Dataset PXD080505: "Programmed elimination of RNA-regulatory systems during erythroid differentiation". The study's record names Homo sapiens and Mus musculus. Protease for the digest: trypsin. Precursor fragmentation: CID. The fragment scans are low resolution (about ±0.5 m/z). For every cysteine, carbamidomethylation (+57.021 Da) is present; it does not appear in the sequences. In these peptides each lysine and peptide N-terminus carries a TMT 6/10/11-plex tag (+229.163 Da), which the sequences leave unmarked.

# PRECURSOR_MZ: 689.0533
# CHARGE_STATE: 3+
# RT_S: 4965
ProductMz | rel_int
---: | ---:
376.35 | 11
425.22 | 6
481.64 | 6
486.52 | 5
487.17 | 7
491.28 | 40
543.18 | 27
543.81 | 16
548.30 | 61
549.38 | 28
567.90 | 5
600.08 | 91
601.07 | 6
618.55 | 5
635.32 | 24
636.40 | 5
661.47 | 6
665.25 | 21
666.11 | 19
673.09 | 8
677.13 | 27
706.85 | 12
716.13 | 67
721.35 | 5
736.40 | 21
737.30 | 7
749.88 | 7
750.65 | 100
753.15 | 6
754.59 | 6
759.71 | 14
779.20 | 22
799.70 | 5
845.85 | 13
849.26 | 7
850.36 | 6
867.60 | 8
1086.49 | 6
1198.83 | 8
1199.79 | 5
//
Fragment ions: 376.35 y1, 491.28 y2, 548.30 y3, 635.32 y4, 736.40 y5, 543.18 b7 2+, 1198.83 b8, 600.08 b8 2+, 665.25 b9 2+, 716.13 b10 2+, 759.71 b11 2+, 845.85 b13 2+, 706.85 b10-H2O 2+, 750.65 b11-H2O 2+, 779.20 b12-H2O 2+, 549.38 y3 M+1, 636.40 y4 M+1, 737.30 y5 M+1, 1199.79 b8 M+1
Top hit: LQQELMILMTSGDK
Reliability: 90%
PTMs: only the fixed ones
Chemical formula: C84[13C]8H159N19[15N]2O27S2
Intensity explained: 77%
Bond coverage: 7 of 13
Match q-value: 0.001
Taxon: Mus musculus
Measured neutral mass: 2064.138 Da